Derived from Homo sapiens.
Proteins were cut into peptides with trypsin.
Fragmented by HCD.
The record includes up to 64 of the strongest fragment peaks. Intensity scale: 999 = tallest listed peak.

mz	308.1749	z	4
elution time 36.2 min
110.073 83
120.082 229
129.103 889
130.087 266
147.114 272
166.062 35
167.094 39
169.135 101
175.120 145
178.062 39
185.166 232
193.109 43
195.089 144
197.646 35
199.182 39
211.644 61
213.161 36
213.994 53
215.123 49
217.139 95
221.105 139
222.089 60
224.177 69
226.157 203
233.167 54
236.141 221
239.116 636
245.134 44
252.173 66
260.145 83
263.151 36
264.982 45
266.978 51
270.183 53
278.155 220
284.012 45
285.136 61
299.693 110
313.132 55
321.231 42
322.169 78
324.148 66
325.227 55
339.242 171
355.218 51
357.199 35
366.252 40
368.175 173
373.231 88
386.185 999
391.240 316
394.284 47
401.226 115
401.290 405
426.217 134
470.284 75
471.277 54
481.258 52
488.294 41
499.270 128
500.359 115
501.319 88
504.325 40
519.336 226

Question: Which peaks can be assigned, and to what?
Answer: 147.11 y1 +K, 278.16 y2 +M, 391.24 y3 +L, 519.34 y4 +K, 239.12 b2 +TH, 386.19 b3 +F, 499.27 b4 +L, 129.10 y1-H2O, 130.09 y1-NH3, 260.15 y2-H2O, 373.23 y3-H2O, 221.11 b2-H2O, 368.18 b3-H2O, 481.26 b4-H2O, 471.28 a4, 217.14 int(LM-CO), 226.16 int(PK), 245.13 int(LM), 285.14 int(HF), 339.24 int(PKL), 470.28 int(PKLM), 110.07 imm H, 120.08 imm F

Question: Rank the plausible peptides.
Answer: THFLDPKLMK
Confidence: confident, 99%
Lower-ranked matches: n/a

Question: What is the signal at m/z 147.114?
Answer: At m/z 147.114: y1, corresponding to the last residue (K), charge 1+.

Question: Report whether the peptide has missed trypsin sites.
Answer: After K7; 1 in total.